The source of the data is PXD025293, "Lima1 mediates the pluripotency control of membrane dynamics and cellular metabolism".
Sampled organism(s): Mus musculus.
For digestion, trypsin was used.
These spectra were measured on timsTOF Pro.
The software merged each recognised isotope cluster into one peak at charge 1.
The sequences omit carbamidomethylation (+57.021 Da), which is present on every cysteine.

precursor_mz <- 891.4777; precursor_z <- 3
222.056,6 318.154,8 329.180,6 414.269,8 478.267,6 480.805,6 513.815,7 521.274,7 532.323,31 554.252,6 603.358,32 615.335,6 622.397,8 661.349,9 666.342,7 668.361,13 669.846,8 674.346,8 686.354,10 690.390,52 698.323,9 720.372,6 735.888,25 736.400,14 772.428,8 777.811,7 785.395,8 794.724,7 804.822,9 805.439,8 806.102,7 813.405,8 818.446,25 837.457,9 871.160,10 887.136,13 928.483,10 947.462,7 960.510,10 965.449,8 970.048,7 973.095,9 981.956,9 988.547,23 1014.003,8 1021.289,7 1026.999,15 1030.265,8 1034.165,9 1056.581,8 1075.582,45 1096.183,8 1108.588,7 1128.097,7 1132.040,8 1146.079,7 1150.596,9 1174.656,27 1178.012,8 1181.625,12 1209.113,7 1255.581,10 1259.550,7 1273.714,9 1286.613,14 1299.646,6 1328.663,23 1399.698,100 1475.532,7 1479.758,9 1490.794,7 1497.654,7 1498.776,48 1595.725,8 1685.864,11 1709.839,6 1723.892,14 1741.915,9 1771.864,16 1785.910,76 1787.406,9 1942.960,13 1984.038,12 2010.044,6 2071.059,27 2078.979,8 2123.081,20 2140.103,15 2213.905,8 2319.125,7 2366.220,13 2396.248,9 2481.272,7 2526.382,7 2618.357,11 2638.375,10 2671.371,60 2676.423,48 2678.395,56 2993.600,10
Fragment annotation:
m/z 532.323: y4
m/z 603.358: y5 +A
m/z 690.390: y6 +S
m/z 818.446: y7 +Q
m/z 988.547: y9 +GL
m/z 1075.582: y10 +S
m/z 1174.656: y11 +V
m/z 1273.714: y12 +V
m/z 2396.248: y22
m/z 1181.625: b10
m/z 1328.663: b11 +M[+15.9949]
m/z 1399.698: b12 +A
m/z 1498.776: b13 +V
m/z 1723.892: b16-H2O
m/z 2123.081: b20-H2O
m/z 2481.272: b23-NH3
m/z 329.180: int(LQS)
Leading candidate: LYELNNLHALM[+15.9949]AVVSGLQSAPIFR
Probability: 0.99
Mods: oxidation on M11
Elemental formula: C121H194N32O34S
Error: -1.6 ppm
Share of listed intensity explained: 33%
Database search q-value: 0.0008
Source protein: Ras-specific guanine nucleotide-releasing factor RalGPS2 (Ralgps2, Q9ERD6)
Position in protein: 131-154
Species: Mus musculus
Precursor neutral mass: 2671.411 Da